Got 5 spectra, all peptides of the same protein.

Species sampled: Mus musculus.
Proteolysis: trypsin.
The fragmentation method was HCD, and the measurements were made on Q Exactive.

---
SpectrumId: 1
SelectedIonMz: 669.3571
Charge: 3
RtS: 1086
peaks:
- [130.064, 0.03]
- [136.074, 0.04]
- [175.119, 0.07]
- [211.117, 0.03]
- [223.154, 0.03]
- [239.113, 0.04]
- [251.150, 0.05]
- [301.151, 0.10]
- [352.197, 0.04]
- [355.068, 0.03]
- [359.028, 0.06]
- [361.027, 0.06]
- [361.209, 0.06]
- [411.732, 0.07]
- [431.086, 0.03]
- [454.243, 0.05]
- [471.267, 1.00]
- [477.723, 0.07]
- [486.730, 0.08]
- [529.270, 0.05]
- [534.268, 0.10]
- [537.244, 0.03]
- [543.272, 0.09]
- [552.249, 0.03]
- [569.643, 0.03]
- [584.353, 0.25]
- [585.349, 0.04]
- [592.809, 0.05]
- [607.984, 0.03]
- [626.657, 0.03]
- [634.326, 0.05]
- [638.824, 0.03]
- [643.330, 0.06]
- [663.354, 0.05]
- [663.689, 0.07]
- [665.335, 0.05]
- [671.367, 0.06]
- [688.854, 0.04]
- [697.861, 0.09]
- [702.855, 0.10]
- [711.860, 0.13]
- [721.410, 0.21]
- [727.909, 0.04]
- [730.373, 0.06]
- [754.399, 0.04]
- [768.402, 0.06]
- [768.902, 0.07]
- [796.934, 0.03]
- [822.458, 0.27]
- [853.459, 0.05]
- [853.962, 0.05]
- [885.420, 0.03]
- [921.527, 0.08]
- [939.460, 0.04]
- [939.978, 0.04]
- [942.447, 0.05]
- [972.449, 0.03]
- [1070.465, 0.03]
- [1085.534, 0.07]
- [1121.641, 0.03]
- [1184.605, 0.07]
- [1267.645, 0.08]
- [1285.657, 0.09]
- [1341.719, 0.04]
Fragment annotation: 175.119 (y1 +R), 471.267 (y5), 584.353 (y6 +I), 721.410 (y7 +H), 361.209 (y7(2+)), 822.458 (y8 +T), 411.732 (y8(2+)), 921.527 (y9 +V), 1121.641 (y11 +SL), 1341.719 (y13 +GY), 671.367 (y13(2+)), 727.909 (y14(2+) +L), 853.459 (y16(2+) +NH), 626.657 (y18(3+) +GN(+0.98)), 301.151 (b3 +KGN(+0.98)), 552.249 (b5 +NH), 665.335 (b6 +L), 885.420 (b8 +GY), 972.449 (b9 +S), 486.730 (b9(2+)), 1085.534 (b10 +L), 543.272 (b10(2+)), 1184.605 (b11 +V), 592.809 (b11(2+)), 1285.657 (b12 +T), 643.330 (b12(2+)), 711.860 (b13(2+) +H), 768.402 (b14(2+) +I), 454.243 (y5-NH3), 477.723 (b9-H2O(2+)), 534.268 (b10-H2O(2+)), 1267.645 (b12-H2O), 634.326 (b12-H2O(2+)), 702.855 (b13-H2O(2+)), 663.354 (p-H2O(3+)), 211.117 (int TH-CO), 223.154 (int HL-CO), 239.113 (int TH), 251.150 (int HL), 352.197 (int THI), 136.074 (imm Y), 663.689 (p-H2O(3+)+i), 768.902 (b14(2+)+i), 853.962 (y16(2+)+i)
Suggested sequence: KGN(+0.98)NHLGYSLVTHIPAGAR (90%); or KGNN(+0.98)HLGYSLVTHIPAGAR (5%)
Too few site-determining ions to place the modification firmly.

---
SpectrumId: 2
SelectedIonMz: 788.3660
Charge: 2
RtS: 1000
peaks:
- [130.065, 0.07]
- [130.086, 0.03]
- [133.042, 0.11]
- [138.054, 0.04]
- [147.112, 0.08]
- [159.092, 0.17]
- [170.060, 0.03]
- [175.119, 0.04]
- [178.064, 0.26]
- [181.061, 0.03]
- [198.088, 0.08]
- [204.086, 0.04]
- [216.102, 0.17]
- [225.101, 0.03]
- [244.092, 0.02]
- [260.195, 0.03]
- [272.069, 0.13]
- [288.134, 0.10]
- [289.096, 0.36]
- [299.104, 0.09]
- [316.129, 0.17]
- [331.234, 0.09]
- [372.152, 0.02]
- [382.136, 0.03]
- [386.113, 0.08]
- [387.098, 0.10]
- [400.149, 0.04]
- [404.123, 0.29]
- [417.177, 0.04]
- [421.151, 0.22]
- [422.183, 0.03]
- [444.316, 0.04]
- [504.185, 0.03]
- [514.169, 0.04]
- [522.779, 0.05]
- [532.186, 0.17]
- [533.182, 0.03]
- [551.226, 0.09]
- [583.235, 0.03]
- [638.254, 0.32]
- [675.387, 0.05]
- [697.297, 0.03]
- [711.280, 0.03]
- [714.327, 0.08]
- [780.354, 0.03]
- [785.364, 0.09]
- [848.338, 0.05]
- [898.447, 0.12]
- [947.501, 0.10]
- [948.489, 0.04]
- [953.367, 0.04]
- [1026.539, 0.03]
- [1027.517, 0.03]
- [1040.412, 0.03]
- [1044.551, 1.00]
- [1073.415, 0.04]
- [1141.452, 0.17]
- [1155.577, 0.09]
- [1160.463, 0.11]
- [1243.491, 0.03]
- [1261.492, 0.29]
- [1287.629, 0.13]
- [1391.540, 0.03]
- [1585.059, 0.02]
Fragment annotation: 147.112 (y1 +K), 260.195 (y2 +I), 331.234 (y3 +A), 444.316 (y4 +L), 675.387 (y6 +C(+57.02)A), 947.501 (y9 +GTN), 1044.551 (y10 +P), 522.779 (y10(2+)), 1287.629 (y12 +DQ), 289.096 (b2 +C(+57.02)Q), 404.123 (b3 +D), 532.186 (b4 +Q), 130.086 (y1-NH3), 1026.539 (y10-H2O), 1027.517 (y10-NH3), 1155.577 (y11-NH3), 272.069 (b2-NH3), 386.113 (b3-H2O), 387.098 (b3-NH3), 514.169 (b4-H2O), 133.042 (a1), 504.185 (a4), 244.092 (int QD), 372.152 (int QDQ)
Suggested sequence: C(+57.02)QDQPGTNC(+57.02)ALAIK (99%)

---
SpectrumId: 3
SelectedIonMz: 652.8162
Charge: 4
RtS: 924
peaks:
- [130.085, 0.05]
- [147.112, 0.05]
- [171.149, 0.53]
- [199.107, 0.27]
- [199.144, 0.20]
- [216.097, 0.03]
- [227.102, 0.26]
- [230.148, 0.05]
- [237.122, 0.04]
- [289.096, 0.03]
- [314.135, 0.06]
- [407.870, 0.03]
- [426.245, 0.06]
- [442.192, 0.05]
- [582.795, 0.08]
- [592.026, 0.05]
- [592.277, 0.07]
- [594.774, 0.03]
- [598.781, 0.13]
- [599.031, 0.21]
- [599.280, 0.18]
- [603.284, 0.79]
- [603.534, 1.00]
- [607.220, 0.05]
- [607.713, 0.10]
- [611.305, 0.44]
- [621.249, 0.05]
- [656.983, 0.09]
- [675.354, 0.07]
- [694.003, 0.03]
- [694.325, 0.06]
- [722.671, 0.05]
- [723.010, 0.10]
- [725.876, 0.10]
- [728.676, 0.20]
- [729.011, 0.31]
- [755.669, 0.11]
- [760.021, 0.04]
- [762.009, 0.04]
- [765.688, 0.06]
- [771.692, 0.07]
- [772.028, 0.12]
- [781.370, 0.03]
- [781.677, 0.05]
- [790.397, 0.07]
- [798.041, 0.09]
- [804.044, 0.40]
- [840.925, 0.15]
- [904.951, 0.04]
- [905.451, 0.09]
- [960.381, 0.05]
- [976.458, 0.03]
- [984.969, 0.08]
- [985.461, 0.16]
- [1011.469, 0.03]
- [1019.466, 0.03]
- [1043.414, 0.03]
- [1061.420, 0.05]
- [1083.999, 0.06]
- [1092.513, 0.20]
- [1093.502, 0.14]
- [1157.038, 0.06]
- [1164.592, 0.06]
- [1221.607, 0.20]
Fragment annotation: 1011.469 (y9), 1221.607 (y11 +PL), 611.305 (y11(2+)), 407.870 (y11(3+)), 675.354 (y12(2+) +K), 725.876 (y13(2+) +T), 790.397 (y14(2+) +E), 840.925 (y15(2+) +T), 904.951 (y16(2+) +Q), 984.969 (y17(2+) +C(+57.02)), 656.983 (y17(3+)), 1092.513 (y19(2+) +SQ), 728.676 (y19(3+)), 1157.038 (y20(2+) +E), 771.692 (y20(3+)), 804.044 (y21(3+) +P), 603.284 (y21(4+)), 199.144 (b2 +VV), 694.325 (b12(2+)), 976.458 (y17-NH3(2+)), 1083.999 (y19-NH3(2+)), 171.149 (a2), 314.135 (int PES), 442.192 (int PESQ), 603.534 (y21(4+)+i), 729.011 (y19(3+)+i), 772.028 (y20(3+)+i), 905.451 (y16(2+)+i)
Suggested sequence: VVPESQC(+57.02)QTETKPLAIHPC(+57.02)GDKN (99%)

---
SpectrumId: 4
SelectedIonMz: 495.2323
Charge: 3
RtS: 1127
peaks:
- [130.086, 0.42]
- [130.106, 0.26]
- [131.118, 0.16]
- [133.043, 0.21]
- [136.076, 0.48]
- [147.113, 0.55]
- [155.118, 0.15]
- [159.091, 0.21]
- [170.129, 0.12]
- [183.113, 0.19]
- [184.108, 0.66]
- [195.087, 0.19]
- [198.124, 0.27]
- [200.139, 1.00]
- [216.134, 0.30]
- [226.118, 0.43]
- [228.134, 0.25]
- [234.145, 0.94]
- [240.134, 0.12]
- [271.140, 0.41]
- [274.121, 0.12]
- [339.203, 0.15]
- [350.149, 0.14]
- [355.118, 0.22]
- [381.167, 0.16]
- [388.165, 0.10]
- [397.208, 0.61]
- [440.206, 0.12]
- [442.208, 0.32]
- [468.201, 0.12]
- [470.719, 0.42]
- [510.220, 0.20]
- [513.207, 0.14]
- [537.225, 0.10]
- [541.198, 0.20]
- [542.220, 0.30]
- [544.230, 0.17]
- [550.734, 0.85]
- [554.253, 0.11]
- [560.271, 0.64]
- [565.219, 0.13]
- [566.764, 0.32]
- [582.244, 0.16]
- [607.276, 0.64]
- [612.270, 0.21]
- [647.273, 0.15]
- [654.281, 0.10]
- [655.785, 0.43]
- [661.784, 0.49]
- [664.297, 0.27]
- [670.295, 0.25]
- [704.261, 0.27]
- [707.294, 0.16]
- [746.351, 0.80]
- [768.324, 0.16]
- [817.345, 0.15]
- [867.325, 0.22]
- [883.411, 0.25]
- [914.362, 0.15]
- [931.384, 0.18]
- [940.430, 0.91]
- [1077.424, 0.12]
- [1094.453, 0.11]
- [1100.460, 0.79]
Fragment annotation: 147.113 (y1 +K), 234.145 (y2 +S), 397.208 (y3 +Y), 560.271 (y4 +Y), 746.351 (y5 +W), 883.411 (y6 +H), 442.208 (y6(2+)), 940.430 (y7 +G), 470.719 (y7(2+)), 1100.460 (y8 +C(+57.02)), 550.734 (y8(2+)), 607.276 (y9(2+) +L), 664.297 (y10(2+) +N), 271.140 (b2 +(+57.02)-VN), 130.086 (y1-NH3), 216.134 (y2-H2O), 542.220 (y8-NH3(2+)), 655.785 (y10-NH3(2+)), 195.087 (int GH), 200.139 (int NL-CO), 228.134 (int NL), 274.121 (int LC(+57.02)), 350.149 (int WY), 355.118 (int C(+57.02)GH), 381.167 (int GHW), 388.165 (int NLC(+57.02)), 468.201 (int LC(+57.02)GH), 541.198 (int C(+57.02)GHW), 544.230 (int GHWY), 133.043 (imm C(cam)), 136.076 (imm Y), 159.091 (imm W)
Suggested sequence: (+57.02)-VNLC(+57.02)GHWYYSK (85%); or another sequence or form (15%)

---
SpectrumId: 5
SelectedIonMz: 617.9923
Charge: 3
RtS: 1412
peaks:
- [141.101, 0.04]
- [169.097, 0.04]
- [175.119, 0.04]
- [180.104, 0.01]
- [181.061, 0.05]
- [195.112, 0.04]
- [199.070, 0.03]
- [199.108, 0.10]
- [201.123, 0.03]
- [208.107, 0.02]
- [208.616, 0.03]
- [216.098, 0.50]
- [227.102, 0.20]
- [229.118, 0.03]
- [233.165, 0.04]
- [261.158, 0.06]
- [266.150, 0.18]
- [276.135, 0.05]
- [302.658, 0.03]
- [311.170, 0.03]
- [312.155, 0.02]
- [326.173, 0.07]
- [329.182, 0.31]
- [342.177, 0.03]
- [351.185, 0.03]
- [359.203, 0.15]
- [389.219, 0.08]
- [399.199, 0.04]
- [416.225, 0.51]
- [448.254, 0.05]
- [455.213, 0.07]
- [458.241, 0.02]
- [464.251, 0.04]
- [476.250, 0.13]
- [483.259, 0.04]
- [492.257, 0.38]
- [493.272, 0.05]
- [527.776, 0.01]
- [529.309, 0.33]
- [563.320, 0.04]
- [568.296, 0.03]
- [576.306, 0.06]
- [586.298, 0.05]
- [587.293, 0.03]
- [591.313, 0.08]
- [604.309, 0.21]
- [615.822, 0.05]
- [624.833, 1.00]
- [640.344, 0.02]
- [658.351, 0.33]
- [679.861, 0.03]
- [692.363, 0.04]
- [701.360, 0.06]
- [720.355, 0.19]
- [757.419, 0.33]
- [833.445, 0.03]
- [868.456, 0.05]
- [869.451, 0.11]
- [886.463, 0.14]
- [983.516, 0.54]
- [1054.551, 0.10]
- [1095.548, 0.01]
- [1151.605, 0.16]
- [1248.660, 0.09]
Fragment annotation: 175.119 (y1 +R), 359.203 (y3 +PS), 180.104 (y3(2+)), 416.225 (y4 +G), 208.616 (y4(2+)), 529.309 (y5 +L), 658.351 (y6 +E), 757.419 (y7 +V), 886.463 (y8 +E), 983.516 (y9 +P), 492.257 (y9(2+)), 1054.551 (y10 +A), 527.776 (y10(2+)), 1151.605 (y11 +P), 576.306 (y11(2+)), 1248.660 (y12 +P), 624.833 (y12(2+)), 216.098 (b2 +SQ), 329.182 (b3 +L), 476.250 (b4 +F), 604.309 (b5 +Q), 701.360 (b6 +P), 869.451 (b8 +PA), 1095.548 (b10 +PE), 342.177 (y3-NH3), 399.199 (y4-NH3), 640.344 (y6-H2O), 868.456 (y8-H2O), 483.259 (y9-H2O(2+)), 615.822 (y12-H2O(2+)), 679.861 (y13-H2O(2+)), 199.070 (b2-NH3), 311.170 (b3-H2O), 312.155 (b3-NH3), 458.241 (b4-H2O), 586.298 (b5-H2O), 448.254 (a4), 141.101 (int PA-CO), 169.097 (int PA), 195.112 (int PP), 199.108 (int PE-CO), 201.123 (int EV-CO), 227.102 (int PE), 229.118 (int EV), 233.165 (int LF-CO), 261.158 (int LF), 266.150 (int PPA), 276.135 (int FQ), 326.173 (int PEV), 389.219 (int QLF), 455.213 (int PEVE), 568.296 (int PEVEL), 591.313 (int PPAPEV)
Suggested sequence: SQLFQPPAPEVELGPSR (99%)

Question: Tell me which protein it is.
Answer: ADAMTS-like protein 2 (Adamtsl2, Q7TSK7).

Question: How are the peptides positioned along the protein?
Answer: KGNNHLGYSLVTHIPAGAR (222-240), SQLFQPPAPEVELGPSR (390-406), VVPESQCQTETKPLAIHPCGDKN (777-799), CQDQPGTNCALAIK (922-935), VNLCGHWYYSK (936-946).

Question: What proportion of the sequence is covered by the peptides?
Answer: 9% coverage, from 84 of 957 residues.